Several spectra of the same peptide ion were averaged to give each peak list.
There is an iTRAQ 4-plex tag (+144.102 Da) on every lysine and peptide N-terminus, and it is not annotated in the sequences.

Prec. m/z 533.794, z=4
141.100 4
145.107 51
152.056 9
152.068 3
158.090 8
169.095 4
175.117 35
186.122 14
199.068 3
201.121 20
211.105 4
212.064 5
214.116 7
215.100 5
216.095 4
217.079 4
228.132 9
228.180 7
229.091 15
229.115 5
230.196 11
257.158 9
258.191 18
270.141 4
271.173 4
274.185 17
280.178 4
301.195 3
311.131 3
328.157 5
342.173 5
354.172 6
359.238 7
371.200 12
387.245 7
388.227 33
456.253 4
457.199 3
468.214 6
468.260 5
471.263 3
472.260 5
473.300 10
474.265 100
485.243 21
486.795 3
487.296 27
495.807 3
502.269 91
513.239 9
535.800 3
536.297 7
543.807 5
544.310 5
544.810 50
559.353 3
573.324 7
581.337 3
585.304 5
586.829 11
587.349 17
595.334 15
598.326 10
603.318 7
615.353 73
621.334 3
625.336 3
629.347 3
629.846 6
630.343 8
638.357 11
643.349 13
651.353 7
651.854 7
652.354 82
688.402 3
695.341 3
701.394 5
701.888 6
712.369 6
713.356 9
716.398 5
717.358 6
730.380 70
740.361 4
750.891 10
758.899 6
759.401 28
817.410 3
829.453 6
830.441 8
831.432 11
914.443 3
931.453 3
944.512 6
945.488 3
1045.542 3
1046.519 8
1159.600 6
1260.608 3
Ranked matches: {"ITDINKDTNVDLNNVR": "99%"}
PTMs: only the fixed ones | Chemical formula: C84[13C]6H154N26[15N]2O31 | Intensity explained: 78%
Ion assignments:
mz,ion
175.12,y1
274.19,y2
388.23,y3
502.27,y4
615.35,y5
730.38,y6
829.45,y7
258.19,b1
359.24,b2
474.27,b3
587.35,b4
701.39,b5
487.30,b6^2
544.81,b7^2
595.33,b8^2
652.35,b9^2
701.89,b10^2
759.40,b11^2
158.09,y1-NH3
257.16,y2-NH3
371.20,y3-NH3
485.24,y4-NH3
598.33,y5-NH3
712.37,y6-H2O
713.36,y6-NH3
456.25,b3-H2O
535.80,b7-H2O^2
536.30,b7-NH3^2
643.35,b9-H2O^2
750.89,b11-NH3^2
230.20,a1
559.35,a4
186.12,int. NV-CO
199.07,int. TD-H2O
201.12,int. DI-CO
214.12,int. NV
215.10,int. VD
216.10,int. TN
217.08,int. TD
228.13,int. IN
229.09,int. NN
229.12,int. DI
328.16,int. NNV
342.17,int. LNN
387.25,int. NK
457.20,int. DLNN
603.32,int. NKDT
145.11,cleaved tag

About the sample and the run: The sample is from Plasmodium falciparum. Fragmentation was carried out by HCD.